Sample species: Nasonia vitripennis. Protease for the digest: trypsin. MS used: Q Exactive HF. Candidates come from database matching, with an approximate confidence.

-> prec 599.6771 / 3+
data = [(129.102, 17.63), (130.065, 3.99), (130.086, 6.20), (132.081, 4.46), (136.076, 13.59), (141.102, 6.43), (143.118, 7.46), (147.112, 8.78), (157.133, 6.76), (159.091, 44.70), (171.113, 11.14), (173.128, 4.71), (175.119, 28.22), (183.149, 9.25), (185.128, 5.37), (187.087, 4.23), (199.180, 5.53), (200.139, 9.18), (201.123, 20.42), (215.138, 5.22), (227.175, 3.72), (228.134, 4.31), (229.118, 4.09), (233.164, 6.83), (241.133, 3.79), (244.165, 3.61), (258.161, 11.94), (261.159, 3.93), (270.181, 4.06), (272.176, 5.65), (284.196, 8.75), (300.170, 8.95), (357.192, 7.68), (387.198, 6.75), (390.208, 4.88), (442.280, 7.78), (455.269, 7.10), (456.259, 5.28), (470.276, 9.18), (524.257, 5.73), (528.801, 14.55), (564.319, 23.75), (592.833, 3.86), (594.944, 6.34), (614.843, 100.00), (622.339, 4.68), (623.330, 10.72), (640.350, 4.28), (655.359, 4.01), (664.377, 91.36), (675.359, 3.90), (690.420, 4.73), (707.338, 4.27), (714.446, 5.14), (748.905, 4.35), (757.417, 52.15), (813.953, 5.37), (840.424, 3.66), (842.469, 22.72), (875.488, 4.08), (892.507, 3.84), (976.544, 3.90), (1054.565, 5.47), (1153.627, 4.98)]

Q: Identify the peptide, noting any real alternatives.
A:
1) LGLWVTAFGLVPRPDR: 0.99

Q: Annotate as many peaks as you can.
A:
a2 143.12
imm W 159.09
b2 171.11
internal VT-CO 173.13
y1 175.12
internal VT 201.12
internal GLV 270.18
internal LW-CO 272.18
b3 284.20
internal LW 300.17
internal GLW 357.19
y3 387.20
a4 442.28
y8++ 455.27
internal GLWV 456.26
b4 470.28
y9++ 528.80
y10++ 564.32
y11++ 614.84
y5-H2O 622.34
y5-NH3 623.33
y5 640.35
y12++ 664.38
y13-NH3++ 748.91
y13++ 757.42
y14++ 813.95
y15++ 842.47
y8-NH3 892.51

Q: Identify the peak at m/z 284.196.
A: The peak at m/z 284.196 comes from b3, that is, the first 3 residues (LGL), charge 1+.

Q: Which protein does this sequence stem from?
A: Apolipophorins (A0A7M7T6M4), residues 432 to 447 (not unique: other genes encoding it, 4).

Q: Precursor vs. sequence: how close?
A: The error is -0.1 ppm relative to the theoretical m/z of 599.6772.

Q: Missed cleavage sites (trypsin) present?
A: None.